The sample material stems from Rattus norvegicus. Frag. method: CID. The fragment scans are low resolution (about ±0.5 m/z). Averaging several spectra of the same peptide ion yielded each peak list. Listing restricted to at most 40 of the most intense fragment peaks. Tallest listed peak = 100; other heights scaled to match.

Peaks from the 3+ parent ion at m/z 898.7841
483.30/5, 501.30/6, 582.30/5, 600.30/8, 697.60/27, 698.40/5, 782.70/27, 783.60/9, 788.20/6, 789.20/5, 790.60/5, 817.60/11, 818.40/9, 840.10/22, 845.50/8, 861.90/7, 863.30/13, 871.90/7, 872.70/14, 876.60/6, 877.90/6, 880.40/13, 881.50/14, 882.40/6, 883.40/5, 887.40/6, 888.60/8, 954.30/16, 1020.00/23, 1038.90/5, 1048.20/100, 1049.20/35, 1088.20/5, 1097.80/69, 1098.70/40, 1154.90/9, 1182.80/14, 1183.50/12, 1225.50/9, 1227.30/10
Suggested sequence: SGVSGIVGMEVDGLPFHGVHAEMIQK
Reliability: high, 90%
Calculated monoisotopic mass: 2693.3305 Da
Stretches of unproven order: S1-S4, G5-I6, G8-M9, E10-V11, G13-L14, P15-K26
Labelled peaks: 483.30 -> b6-H2O | 582.30 -> b7-H2O | 600.30 -> b7 | 697.60 -> y12^2 | 782.70 -> y14^2 | 788.20 -> b9 | 840.10 -> y15^2 | 954.30 -> y17^2 | 1048.20 -> y19^2 | 1097.80 -> y20^2 | 1182.80 -> y22^2